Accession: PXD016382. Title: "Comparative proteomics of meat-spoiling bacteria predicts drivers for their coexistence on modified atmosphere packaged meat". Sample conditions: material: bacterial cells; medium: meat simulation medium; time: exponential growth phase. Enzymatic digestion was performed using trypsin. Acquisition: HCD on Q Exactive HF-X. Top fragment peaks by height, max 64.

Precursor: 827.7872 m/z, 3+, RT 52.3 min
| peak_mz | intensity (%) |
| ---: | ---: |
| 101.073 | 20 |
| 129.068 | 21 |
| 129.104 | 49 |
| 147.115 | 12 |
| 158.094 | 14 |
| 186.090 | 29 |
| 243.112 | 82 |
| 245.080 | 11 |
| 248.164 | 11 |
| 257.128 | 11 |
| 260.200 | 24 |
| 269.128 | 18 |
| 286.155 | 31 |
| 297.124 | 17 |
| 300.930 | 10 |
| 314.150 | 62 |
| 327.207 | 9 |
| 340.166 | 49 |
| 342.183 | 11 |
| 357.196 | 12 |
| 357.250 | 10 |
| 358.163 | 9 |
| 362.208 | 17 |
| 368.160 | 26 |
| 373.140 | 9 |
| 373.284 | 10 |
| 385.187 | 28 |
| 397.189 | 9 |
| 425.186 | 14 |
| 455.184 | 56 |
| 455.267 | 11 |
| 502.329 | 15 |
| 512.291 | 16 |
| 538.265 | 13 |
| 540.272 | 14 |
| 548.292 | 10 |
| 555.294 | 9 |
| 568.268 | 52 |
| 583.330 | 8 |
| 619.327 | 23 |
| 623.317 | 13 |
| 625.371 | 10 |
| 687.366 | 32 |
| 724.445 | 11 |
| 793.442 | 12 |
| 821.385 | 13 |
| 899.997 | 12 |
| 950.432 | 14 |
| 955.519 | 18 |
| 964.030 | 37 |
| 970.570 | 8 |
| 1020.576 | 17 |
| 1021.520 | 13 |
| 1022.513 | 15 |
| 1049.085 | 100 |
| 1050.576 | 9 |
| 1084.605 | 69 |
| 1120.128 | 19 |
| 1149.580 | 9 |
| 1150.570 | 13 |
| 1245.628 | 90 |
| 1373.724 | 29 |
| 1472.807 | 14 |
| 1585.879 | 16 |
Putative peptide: GANAAGIQNVLVKPVVESDAWNTK (prob. 99%)
Elemental formula: C109H177N31O35
Bond coverage: 18 of 23
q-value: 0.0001
Measured neutral mass: 2480.340 Da
Order not shown by the fragments: G1-A2, N9-V10, P14-V16, S18-D19
Fragment ions:
- y1, 147.115
- y2, 248.164
- y3, 362.208
- y4, 548.292
- y5, 619.327
- y7, 821.385
- y8, 950.432
- y11, 1245.628
- y11(2+), 623.317
- y12, 1373.724
- y12(2+), 687.366
- y13, 1472.807
- y14, 1585.879
- y14(2+), 793.442
- y16(2+), 899.997
- y17(2+), 964.030
- y18(2+), 1020.576
- y19(2+), 1049.085
- y20(2+), 1084.605
- y21(2+), 1120.128
- b2, 129.068
- b3, 243.112
- b4, 314.150
- b5, 385.187
- b7, 555.294
- y1-H2O, 129.104
- y17-NH3(2+), 955.519
- b4-NH3, 297.124
- b5-NH3, 368.160
- b6-NH3, 425.186
- b7-NH3, 538.265
- a2, 101.073
- a4, 286.155
- a5, 357.196
- AN-CO internal, 158.094
- AN internal, 186.090
- ANA internal, 257.128
- NVL internal, 327.207
- QNV internal, 342.183
- IQNV internal, 455.267